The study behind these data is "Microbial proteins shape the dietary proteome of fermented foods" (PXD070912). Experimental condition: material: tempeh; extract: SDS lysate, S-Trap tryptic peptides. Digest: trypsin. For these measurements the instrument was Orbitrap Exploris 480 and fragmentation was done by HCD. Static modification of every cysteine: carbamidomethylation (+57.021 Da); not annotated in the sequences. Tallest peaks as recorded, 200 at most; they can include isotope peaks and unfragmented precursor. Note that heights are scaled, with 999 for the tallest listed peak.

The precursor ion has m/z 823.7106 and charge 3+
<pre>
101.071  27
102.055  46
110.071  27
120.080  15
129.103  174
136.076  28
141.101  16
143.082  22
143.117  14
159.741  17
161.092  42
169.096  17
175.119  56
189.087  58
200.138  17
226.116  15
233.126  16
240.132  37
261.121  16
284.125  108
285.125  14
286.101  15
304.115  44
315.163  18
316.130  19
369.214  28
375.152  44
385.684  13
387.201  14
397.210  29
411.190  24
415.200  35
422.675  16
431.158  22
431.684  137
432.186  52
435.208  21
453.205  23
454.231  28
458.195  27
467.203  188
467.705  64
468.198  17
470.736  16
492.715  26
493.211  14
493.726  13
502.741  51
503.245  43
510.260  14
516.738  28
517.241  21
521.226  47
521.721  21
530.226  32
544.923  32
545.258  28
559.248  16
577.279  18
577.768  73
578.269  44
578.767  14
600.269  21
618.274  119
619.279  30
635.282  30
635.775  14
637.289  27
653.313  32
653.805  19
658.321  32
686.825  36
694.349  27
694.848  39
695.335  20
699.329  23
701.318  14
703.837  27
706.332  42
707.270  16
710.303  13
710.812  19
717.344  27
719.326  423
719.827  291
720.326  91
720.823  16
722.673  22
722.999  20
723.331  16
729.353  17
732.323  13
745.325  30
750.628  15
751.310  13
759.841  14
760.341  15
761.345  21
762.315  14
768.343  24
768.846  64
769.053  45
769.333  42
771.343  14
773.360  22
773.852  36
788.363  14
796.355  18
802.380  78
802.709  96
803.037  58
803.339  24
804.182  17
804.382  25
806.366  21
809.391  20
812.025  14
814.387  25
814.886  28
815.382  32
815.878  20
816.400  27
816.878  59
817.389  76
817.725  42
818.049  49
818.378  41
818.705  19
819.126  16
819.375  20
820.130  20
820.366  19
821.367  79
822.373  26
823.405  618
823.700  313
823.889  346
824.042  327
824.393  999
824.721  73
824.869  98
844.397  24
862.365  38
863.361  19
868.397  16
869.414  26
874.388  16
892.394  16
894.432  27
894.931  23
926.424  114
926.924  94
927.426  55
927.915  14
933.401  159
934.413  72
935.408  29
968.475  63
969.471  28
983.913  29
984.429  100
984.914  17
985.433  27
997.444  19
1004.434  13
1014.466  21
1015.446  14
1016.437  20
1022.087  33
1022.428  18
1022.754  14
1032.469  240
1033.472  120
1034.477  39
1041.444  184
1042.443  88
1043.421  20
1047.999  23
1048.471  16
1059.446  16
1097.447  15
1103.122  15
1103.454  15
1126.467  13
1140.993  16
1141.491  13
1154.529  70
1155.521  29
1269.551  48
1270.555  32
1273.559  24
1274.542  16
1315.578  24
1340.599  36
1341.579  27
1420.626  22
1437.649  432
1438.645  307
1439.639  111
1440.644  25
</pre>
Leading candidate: TSDAKDPM(ox)AVPADLGYDENCKR
Probability correct: 99%
Calculated mass: 2468.0948 Da
Matched intensity: 48%
Cleavages seen: 15 of 21
Precursor neutral mass: 2468.110 Da
Residues the ladder does not order: T1-S2, K5-D6, P7-M8, E18-K21
Assignments: 102.055 = imm. E | 136.076 = imm. Y | 141.101 = int. PA-CO | 161.092 = a2 | 169.096 = int. PA | 175.119 = y1 | 189.087 = b2 | 200.138 = int. AK | 284.125 = int. PAD | 285.125 = int. PAD 13C | 286.101 = b3-H2O | 304.115 = b3 | 375.152 = b4 | 397.210 = int. PADL | 415.200 = int. PM(ox)AV | 431.158 = int. DPM(ox)A | 431.684 = b8++ | 432.186 = b8++ 13C | 454.231 = int. PADLG | 458.195 = b9-H2O++ | 467.203 = b9++ | 467.705 = b9++ 13C | 492.715 = y7++ | 516.738 = b10++ | 517.241 = b10++ 13C | 521.226 = y8++ | 577.768 = y9++ | 578.269 = y9++ 13C | 578.767 = y9++ 13C2 | 600.269 = b6-H2O | 618.274 = b6 | 619.279 = b6 13C | 635.282 = y10++ | 706.332 = y5 | 710.812 = y12-NH3++ | 719.326 = y12++ | 719.827 = y12++ 13C | 720.326 = y12++ 13C2 | 720.823 = y12++ 13C3 | 722.673 = y19+++ | 760.341 = y13-NH3++ | 802.380 = prec-CH4SO+++ | 802.709 = prec-CH4SO+++ 13C | 803.037 = prec-CH4SO+++ 13C2 | 804.382 = y14++ | 821.367 = y6 | 822.373 = y6 13C | 862.365 = b8 | 863.361 = b8 13C | 926.424 = y16++ | 926.924 = y16++ 13C | 927.426 = y16++ 13C2 | 933.401 = b9 | 968.475 = b10-CH4SO | 969.471 = b10-CH4SO 13C | 984.429 = y7 | 985.433 = y7 13C | 1014.466 = b10-H2O | 1015.446 = b10-NH3 | 1032.469 = b10 | 1033.472 = b10 13C | 1034.477 = b10 13C2 | 1041.444 = y8 | 1042.443 = y8 13C | 1154.529 = y9 | 1269.551 = y10 | 1270.555 = y10 13C | 1315.578 = b13 | 1340.599 = y11 | 1420.626 = y12-NH3 | 1437.649 = y12 | 1438.645 = y12 13C | 1439.639 = y12 13C2 | 1440.644 = y12 13C3